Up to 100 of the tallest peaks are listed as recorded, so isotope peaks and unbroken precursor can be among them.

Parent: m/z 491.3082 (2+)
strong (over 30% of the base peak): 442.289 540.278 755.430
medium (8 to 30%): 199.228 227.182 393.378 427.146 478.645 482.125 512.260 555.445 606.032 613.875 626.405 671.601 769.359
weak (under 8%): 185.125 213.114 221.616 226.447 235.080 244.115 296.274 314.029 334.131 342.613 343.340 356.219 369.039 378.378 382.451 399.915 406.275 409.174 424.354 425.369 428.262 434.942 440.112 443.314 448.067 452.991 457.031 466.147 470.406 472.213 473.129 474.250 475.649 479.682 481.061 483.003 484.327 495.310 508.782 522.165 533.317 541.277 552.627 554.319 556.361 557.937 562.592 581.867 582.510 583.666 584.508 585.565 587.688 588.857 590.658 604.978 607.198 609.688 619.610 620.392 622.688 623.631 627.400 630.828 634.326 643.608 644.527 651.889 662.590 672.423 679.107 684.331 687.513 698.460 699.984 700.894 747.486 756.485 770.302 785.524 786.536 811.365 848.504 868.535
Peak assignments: [(227.182, "b2"), (356.219, "b3"), (442.289, "y4"), (626.405, "y6"), (627.400, "y6 isotope"), (755.430, "y7"), (868.535, "y8")]
Best match: ILEAIPLGR, good
PTMs: none; Calculated mass: 980.6019 Da; Intensity explained: 33%; Bond coverage: 4 of 8; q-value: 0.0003; Organism: Pisum sativum; Stretches of unproven order: A4-I5, P6-R9

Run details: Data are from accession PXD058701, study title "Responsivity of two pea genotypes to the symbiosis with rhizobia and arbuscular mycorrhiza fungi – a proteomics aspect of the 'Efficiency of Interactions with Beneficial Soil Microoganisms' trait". The sample is from Lathyrus oleraceus. Conditions of this sample: strain: k-3358 (low responsive); material: root; treatment: non-inoculated control; time: 4 weeks growth; medium: non-sterile soil. Cleaved with trypsin. Instrument: LTQ Orbitrap (fragmentation by CID).